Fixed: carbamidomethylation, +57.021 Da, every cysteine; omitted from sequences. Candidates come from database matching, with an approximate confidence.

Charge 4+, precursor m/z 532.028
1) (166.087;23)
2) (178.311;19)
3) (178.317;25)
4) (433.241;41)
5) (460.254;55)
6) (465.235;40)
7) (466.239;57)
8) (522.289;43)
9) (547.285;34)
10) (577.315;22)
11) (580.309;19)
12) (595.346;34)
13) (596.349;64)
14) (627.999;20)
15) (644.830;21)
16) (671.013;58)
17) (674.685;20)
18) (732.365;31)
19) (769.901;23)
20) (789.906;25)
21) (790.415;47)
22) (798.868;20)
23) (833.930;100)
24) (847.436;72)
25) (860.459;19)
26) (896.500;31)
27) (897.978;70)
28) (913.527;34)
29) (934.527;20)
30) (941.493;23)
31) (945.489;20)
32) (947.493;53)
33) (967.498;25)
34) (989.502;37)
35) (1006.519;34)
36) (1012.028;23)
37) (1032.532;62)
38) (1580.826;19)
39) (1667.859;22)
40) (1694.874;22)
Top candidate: SQLSNNAKEAVEHLQKSEL (99%)
Mods: none
Molecular formula: C89H149N27O33
Calculated mass: 2124.0811 Da
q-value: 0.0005
Protein: Apolipoprotein A-IV (APOA4, P06727)
Species: Homo sapiens
Precursor neutral mass: 2124.083 Da
Order taken from the database: L3-S4, N6-A7, A10-V11, H13-L14
Explained peaks:
433.241  c4
460.254  z4
547.285  c5
577.315  y10++
580.309  c11++
627.999  c17+++
644.830  c12++
671.013  c18+++
674.685  z18+++
732.365  c7
769.901  c14++
789.906  y14-NH3++
790.415  z14++
833.930  c15++
847.436  z15++
860.459  c8
897.978  c16++
941.493  c17++
947.493  z17++
967.498  z8
989.502  c9
1580.826  z14+H
1694.874  z15+H

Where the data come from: The sample was taken from Homo sapiens. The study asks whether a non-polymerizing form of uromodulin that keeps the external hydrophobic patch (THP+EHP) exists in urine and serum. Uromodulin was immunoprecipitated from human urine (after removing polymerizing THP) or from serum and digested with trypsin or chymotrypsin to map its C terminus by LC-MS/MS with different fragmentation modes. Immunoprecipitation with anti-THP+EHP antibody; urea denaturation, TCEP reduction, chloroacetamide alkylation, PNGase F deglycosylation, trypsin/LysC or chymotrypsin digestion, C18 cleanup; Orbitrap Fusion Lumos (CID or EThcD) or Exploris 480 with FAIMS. Recorded for this sample: method: Orbitrap Fusion Lumos, chymotrypsin digest, EThcD. Peptides were generated by digestion with chymotrypsin. For these spectra the fragmentation method was EThcD.